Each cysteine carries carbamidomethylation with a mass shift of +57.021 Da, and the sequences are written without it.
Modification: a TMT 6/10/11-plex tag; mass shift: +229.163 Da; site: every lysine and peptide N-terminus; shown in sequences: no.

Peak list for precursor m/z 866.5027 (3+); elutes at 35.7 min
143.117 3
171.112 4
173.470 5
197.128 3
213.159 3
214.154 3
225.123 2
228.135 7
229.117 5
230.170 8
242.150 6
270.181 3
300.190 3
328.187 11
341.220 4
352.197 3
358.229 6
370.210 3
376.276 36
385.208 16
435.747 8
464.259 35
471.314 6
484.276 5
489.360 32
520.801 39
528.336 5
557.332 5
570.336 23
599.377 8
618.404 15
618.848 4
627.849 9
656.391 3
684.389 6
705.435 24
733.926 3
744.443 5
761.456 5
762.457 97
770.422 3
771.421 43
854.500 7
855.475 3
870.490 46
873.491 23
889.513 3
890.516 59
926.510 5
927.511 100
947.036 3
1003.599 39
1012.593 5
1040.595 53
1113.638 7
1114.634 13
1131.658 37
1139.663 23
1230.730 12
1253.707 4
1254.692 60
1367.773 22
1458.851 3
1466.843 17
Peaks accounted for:
ion	m/z
internal LG-CO	143.117
internal LG	171.112
internal LV	213.159
internal QL-CO	214.154
internal VQ	228.135
internal DL	229.117
whole tag	230.170
internal QL	242.150
internal VGL	270.181
internal LVD	328.187
internal LVQ	341.220
b1	358.229
internal QLQ	370.210
y1	376.276
internal DVGL	385.208
b2	471.314
y2	489.360
b3	528.336
y8-H2O^2	557.332
b4	599.377
y3	618.404
b5	656.391
y4	705.435
y5-H2O	744.443
y5	762.457
b6	771.421
b7	870.490
y6-NH3	873.491
y6	890.516
b8	927.511
y7	1003.599
a9	1012.593
b9	1040.595
y8-H2O	1113.638
y8-NH3	1114.634
y8	1131.658
b10	1139.663
y9	1230.730
b11	1254.692
b12	1367.773
y11	1458.851
b13	1466.843
Candidate sequences:
  QLGAGDVGLVDLVQLQGSELK	confident
Mass error: +0.8 ppm
Backbone bonds with an ion: 20 of 20
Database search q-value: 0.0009
Protein: Phototropin (PHOT, Q8LPD9)
Taxon: Chlamydomonas reinhardtii
Stretches of unproven order: none

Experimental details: Taxon: Chlamydomonas reinhardtii. Sample details: material: extracellular vesicles from culture medium. The sample was digested using trypsin. The measurements used Orbitrap Fusion as the mass spectrometer and HCD for fragmentation.